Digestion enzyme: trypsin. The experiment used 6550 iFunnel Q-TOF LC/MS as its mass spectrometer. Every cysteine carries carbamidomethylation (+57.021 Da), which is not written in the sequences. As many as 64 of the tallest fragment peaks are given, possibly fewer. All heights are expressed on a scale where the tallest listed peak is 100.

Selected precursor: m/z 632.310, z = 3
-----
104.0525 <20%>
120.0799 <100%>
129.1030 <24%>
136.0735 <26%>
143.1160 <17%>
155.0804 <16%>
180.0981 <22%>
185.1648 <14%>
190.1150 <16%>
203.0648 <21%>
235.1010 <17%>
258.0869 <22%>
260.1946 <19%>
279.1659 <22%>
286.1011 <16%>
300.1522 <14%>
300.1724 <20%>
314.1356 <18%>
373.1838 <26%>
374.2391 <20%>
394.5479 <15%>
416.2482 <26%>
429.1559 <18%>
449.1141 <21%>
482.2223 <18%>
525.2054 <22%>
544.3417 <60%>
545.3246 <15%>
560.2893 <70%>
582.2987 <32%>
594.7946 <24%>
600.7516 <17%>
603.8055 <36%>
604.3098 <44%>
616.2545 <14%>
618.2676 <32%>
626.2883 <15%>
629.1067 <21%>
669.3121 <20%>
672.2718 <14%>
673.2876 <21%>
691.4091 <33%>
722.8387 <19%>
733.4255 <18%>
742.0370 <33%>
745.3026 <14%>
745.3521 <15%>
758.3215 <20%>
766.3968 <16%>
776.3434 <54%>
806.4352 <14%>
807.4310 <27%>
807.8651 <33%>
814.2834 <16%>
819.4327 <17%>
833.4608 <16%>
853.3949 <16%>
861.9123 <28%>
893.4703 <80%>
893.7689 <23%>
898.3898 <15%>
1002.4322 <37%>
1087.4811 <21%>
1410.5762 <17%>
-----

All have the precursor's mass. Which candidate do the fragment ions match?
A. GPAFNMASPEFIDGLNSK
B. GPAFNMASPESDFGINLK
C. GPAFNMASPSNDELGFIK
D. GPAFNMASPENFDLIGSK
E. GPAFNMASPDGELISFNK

B = GPAFNMASPESDFGINLK. Matching b and y ions: 8 for A, 13 for B, 7 for C, 8 for D and 6 for E.

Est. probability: 0.90
Peak labels: F immonium = 120.0799 | y8 = 893.4703 | y10(2+) = 560.2893 | y5 = 544.3417 | b8 = 776.3434 | y11(2+) M+1 = 604.3098 | b10 = 1002.4322 | y11(2+) = 603.8055 | y6 = 691.4091 | b6 = 618.2676 | y16-H2O(2+) = 861.9123 | b4 = 373.1838 | y11-H2O(2+) = 594.7946 | y1-H2O = 129.1030 | internal SD = 203.0648 | b8-H2O = 758.3215 | y3 = 374.2391 | M immonium = 104.0525 | y2 = 260.1946 | internal SPE = 314.1356 | b2 = 155.0804 | y7 = 806.4352 | b7-NH3 = 672.2718